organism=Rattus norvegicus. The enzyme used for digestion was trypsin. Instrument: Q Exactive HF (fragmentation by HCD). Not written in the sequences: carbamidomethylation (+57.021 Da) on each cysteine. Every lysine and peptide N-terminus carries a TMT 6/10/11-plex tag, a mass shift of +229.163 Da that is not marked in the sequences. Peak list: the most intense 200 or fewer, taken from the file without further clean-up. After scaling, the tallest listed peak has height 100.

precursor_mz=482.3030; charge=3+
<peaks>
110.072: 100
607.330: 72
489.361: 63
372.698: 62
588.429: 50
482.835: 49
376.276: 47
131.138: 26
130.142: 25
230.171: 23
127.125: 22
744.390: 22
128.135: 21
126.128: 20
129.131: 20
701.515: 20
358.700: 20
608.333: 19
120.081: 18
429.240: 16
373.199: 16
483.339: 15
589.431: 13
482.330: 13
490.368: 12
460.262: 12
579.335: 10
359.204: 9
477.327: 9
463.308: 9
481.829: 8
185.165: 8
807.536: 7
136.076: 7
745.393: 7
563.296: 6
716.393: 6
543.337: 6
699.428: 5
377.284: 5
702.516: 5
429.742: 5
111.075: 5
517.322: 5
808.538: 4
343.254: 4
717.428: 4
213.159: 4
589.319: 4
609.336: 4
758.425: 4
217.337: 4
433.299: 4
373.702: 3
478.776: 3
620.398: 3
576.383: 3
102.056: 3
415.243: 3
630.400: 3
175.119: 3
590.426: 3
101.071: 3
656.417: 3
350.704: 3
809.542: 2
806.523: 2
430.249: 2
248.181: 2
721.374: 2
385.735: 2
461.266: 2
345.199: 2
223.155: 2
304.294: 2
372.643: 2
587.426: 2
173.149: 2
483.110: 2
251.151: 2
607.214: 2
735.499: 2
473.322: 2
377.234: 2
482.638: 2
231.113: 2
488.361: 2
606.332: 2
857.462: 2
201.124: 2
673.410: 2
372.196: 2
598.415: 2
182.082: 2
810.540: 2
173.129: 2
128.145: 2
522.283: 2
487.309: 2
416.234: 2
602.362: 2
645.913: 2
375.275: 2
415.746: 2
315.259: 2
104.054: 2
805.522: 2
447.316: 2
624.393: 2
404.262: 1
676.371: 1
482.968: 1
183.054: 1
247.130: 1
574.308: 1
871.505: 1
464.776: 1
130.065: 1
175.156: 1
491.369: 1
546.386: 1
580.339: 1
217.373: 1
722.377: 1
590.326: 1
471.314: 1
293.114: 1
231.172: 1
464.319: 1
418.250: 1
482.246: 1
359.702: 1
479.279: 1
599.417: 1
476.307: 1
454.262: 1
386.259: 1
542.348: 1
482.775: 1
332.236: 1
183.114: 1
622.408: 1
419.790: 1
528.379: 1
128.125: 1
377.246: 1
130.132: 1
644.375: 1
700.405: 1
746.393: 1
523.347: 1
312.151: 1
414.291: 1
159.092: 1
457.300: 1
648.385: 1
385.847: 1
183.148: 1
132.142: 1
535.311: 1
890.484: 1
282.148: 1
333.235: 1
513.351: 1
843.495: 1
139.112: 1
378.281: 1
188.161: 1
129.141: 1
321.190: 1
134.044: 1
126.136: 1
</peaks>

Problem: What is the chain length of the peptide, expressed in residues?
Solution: A total of 8 residues.

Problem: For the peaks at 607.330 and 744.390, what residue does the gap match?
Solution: That is a gap of 137.060, so it matches histidine (H) (residue mass 137.059).

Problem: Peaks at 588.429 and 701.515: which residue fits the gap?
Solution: The peaks are 113.086 apart, matching leucine or isoleucine (L/I) with residue mass 113.084.

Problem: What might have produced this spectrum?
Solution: ETFHLVLK (prob. 99%)

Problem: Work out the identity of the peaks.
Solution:
102.056	imm(E)
110.072	imm(H)
111.075	imm(H) isotope
120.081	imm(F)
126.128	reporter ion
126.136	reporter ion
127.125	reporter ion
128.125	reporter ion
128.135	reporter ion
129.131	reporter ion
129.141	reporter ion
130.132	reporter ion
130.142	reporter ion
131.138	reporter ion
132.142	reporter ion isotope
185.165	int. LV-CO
213.159	int. LV
223.155	int. HL-CO
230.171	whole tag
231.172	whole tag isotope
251.151	int. HL
372.698	b4^2
373.199	b4^2 isotope
373.702	b4^2 2nd isotope
376.276	y1
419.790	y5^2
429.240	b5^2
429.742	b5^2 isotope
460.262	b2
461.266	b2 isotope
478.776	b6^2
479.279	b6^2 isotope
489.361	y2
490.368	y2 isotope
491.369	y2 2nd isotope
535.311	b7^2
579.335	a3
580.339	a3 isotope
588.429	y3
589.319	b3-H2O
589.431	y3 isotope
590.326	b3-H2O isotope
607.330	b3
608.333	b3 isotope
609.336	b3 2nd isotope
701.515	y4
702.516	y4 isotope
716.393	a4
744.390	b4
745.393	b4 isotope
746.393	b4 2nd isotope